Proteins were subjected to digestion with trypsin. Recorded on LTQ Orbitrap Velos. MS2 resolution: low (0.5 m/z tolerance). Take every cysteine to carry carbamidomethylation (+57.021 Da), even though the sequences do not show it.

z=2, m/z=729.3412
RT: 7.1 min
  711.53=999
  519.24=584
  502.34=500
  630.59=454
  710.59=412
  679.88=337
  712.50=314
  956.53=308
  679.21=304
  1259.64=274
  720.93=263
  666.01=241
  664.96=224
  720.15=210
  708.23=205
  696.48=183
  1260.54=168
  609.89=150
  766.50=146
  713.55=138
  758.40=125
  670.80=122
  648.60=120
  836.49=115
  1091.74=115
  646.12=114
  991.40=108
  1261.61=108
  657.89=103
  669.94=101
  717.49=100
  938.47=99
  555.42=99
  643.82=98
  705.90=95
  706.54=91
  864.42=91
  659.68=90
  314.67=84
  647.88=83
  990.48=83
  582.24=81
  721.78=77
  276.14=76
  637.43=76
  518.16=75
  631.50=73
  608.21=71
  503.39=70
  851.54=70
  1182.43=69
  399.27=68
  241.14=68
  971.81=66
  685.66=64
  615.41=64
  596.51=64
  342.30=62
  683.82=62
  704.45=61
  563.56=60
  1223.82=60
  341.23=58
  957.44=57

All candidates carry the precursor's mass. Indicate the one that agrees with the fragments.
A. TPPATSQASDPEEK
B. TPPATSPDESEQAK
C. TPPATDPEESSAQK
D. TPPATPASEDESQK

A, i.e. TPPATSQASDPEEK. How many b and y ions match? 13 for A, 7 for B, 8 for C and 6 for D.

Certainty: near certain, 99%
Fragment ions: y_2+ = 276.14, y_4+ = 502.34, y_4+ isotope = 503.39, b_6+ = 555.42, y_12++ = 630.59, y_13++ = 679.21, y_6+ = 704.45, y_7-NH3+ = 758.40, b_10-H2O+ = 938.47, b_10+ = 956.53, b_10+ isotope = 957.44, y_9+ = 990.48, y_10+ = 1091.74, b_12+ = 1182.43, y_12+ = 1259.64, y_12+ isotope = 1260.54